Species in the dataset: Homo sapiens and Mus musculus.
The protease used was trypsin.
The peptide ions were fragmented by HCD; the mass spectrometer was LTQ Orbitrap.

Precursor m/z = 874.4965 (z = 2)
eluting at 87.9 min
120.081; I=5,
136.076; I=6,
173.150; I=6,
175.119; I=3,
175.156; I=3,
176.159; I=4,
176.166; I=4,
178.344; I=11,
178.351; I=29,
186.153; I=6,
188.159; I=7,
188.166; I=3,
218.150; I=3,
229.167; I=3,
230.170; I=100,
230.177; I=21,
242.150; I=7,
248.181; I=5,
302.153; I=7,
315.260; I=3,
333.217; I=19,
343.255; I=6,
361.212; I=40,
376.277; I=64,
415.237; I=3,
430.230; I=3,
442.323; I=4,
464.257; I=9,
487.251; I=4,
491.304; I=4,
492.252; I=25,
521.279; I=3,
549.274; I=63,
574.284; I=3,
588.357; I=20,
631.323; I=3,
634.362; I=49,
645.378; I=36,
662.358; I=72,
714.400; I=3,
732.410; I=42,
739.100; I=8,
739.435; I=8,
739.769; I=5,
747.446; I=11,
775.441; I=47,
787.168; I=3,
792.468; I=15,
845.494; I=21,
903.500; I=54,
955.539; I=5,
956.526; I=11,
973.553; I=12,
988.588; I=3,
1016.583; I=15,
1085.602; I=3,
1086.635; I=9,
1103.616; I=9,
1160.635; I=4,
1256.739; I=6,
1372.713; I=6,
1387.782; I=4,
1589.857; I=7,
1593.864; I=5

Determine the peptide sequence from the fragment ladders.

Neutral mass 1746.978 Da (precursor m/z 874.4965, 2+).

Stepping through the y ions from the C-terminus, beginning from water plus a proton (19.018):
y1 376.277: +357.259 = K(+229.16)
y2 491.304: +115.027 = D
y3 588.357: +97.053 = P
y4 645.378: +57.021 = G
y5 732.410: +87.032 = S
y6 845.494: +113.084 = L/I
y7 973.553: +128.059 = Q
y8 1086.635: +113.082 = L/I
y10 1256.739: +170.104 = perhaps A + V, or G + L/I (order unknown)
y11 1387.782: +131.043 = M
From the last y ion up to MH+: 360.20 = M with the terminal +229.16

We read the b series from the N-terminus, starting from a proton (1.007):
b1 361.212: +360.205 = M with the terminal +229.16
b2 492.252: +131.040 = M
b3 549.274: +57.022 = G
b4 662.358: +113.084 = L/I
b5 775.441: +113.083 = L/I
b6 903.500: +128.059 = Q
b7 1016.583: +113.083 = L/I
b8 1103.616: +87.033 = S
b9 1160.635: +57.019 = G
b11 1372.713: +212.078 = perhaps D + P (order unknown)
MH+ less water exceeds the last b ion by 357.26, corresponding to K(+229.16)

We match the spectrum to [+229.1629]-MMGLLQLSGPDK[+229.1629], calculated mass 1746.978 Da. The ladders do not distinguish L from I.

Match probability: 0.99
Assigned peaks:
- 230.17: cleaved tag
- 242.15: LQ internal
- 302.15: MGL internal
- 333.22: a1
- 361.21: b1
- 376.28: y1
- 415.24: MGLL internal
- 464.26: a2
- 491.30: y2
- 492.25: b2
- 521.28: a3
- 549.27: b3
- 588.36: y3
- 634.36: a4
- 645.38: y4
- 662.36: b4
- 714.40: y5-H2O
- 732.41: y5
- 747.45: a5
- 775.44: b5
- 845.49: y6
- 903.50: b6
- 955.54: y7-H2O
- 956.53: y7-NH3
- 973.55: y7
- 988.59: a7
- 1016.58: b7
- 1085.60: b8-H2O
- 1086.64: y8
- 1103.62: b8
- 1160.64: b9
- 1256.74: y10
- 1372.71: b11
- 1387.78: y11